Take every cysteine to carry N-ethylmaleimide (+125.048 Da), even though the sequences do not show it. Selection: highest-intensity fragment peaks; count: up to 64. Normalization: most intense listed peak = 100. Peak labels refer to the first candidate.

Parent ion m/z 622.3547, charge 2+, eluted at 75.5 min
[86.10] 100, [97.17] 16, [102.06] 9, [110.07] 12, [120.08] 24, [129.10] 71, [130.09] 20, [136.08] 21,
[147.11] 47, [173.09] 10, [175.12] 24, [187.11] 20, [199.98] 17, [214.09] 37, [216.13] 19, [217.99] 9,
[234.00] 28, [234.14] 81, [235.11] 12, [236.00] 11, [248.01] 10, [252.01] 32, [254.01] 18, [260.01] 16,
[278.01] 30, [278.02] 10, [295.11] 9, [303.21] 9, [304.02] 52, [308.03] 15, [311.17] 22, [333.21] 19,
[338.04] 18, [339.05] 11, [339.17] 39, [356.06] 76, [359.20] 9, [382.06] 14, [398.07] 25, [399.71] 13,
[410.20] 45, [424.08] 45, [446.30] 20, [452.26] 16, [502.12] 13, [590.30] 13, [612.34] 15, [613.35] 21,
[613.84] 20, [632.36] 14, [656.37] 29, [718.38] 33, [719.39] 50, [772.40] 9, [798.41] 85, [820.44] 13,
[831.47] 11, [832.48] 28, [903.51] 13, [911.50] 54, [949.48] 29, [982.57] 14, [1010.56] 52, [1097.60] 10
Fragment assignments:
immonium L/I: 86.10
immonium E: 102.06
y1-H2O: 129.10
y1-NH3: 130.09
y1: 147.11
y2-H2O: 216.13
y2: 234.14
y3: 333.21
b7^2: 399.71
y4: 446.30
p-H2O^2: 613.35
p-NH3^2: 613.84
y6: 632.36
b7: 798.41
b8: 911.50
a9: 982.57
b9: 1010.56
b10: 1097.60
Best hit: RQEVVADIVSK
Estimated confidence: near certain, 99%
PTMs: none | Calculated mass: 1242.6932 Da | Precursor mass error: +1.3 ppm | Matched intensity: 40% | Protein match: Transcription initiation factor TFIID subunit 5 (Taf5, P49846) | Protein positions: 227-237 | Precursor neutral mass: 1242.695 Da

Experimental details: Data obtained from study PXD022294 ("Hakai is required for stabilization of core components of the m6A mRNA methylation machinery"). Sample from Drosophila melanogaster. Sample conditions: strain: S2R+; material: cells; genotype: control knockdown (lacZ dsRNA). The proteins had been digested by trypsin. Spectra from Q Exactive Plus, fragmentation method HCD.